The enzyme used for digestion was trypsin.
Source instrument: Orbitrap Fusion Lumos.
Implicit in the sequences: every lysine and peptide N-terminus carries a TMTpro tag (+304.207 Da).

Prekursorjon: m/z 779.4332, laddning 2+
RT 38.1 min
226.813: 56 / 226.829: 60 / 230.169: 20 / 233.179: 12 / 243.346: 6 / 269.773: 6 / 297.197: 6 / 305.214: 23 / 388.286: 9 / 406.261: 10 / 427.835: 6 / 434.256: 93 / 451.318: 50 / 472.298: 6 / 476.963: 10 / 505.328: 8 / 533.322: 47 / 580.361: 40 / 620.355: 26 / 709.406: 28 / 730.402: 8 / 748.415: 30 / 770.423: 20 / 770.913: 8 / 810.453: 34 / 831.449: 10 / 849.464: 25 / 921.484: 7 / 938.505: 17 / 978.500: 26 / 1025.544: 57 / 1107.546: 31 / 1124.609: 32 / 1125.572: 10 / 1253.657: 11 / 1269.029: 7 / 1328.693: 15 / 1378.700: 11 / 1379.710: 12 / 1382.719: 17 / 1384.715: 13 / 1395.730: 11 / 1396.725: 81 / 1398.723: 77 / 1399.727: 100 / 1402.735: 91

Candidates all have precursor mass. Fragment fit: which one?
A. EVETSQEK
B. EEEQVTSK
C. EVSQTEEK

C, EVSQTEEK. Match counts for b and y ions: 8 for A, 4 for B and 14 for C.

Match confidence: 99%
Peak identities: 451.318 = y1 | 580.361 = y2 | 709.406 = y3 | 810.453 = y4 | 938.505 = y5 | 1025.544 = y6 | 1124.609 = y7 | 434.256 = b1 | 533.322 = b2 | 620.355 = b3 | 748.415 = b4 | 849.464 = b5 | 978.500 = b6 | 1107.546 = b7 | 921.484 = y5-NH3 | 730.402 = b4-H2O | 831.449 = b5-H2O | 406.261 = a1 | 505.328 = a2 | 770.423 = p-H2O^2+ | 770.913 = p-NH3^2+ | 305.214 = tag ion